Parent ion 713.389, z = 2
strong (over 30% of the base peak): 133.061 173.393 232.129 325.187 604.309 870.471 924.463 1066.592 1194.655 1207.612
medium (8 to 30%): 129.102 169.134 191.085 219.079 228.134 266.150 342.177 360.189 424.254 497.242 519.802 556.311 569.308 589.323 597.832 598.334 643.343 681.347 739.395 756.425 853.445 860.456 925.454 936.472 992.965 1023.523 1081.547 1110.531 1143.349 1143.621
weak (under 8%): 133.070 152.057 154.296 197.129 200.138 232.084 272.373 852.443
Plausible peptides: {"LKDQGTLNPVQVN": 0.99}
Elemental formula: C61H104N18O21
Theoretical neutral mass: 1424.7623 Da
Matched intensity: 53%
Observed mass: 1424.763 Da
Marked peaks: [(133.061, "y1"), (169.134, "internal PV-CO"), (197.129, "internal PV"), (200.138, "internal LN-CO"), (228.134, "internal LN"), (232.129, "y2"), (325.187, "internal LNP"), (342.177, "y3-H2O"), (360.189, "y3"), (424.254, "internal LNPV"), (556.311, "y5"), (589.323, "b11-NH3(2+)"), (597.832, "b11(2+)"), (598.334, "b11(2+) iso1"), (643.343, "b6"), (739.395, "b7-NH3"), (756.425, "b7"), (853.445, "b8-NH3"), (870.471, "b8"), (1066.592, "b10"), (1194.655, "b11")]

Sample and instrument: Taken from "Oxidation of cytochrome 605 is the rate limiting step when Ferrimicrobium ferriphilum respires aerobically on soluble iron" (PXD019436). organism=Ferrimicrobium acidiphilum DSM 19497. Sample details: run type: fraction series; strain: DSM 19497; material: cells; fraction: basic reverse phase fraction 07. Digestion of the proteins employed trypsin. Fragmentation: HCD; instrument: Orbitrap Fusion.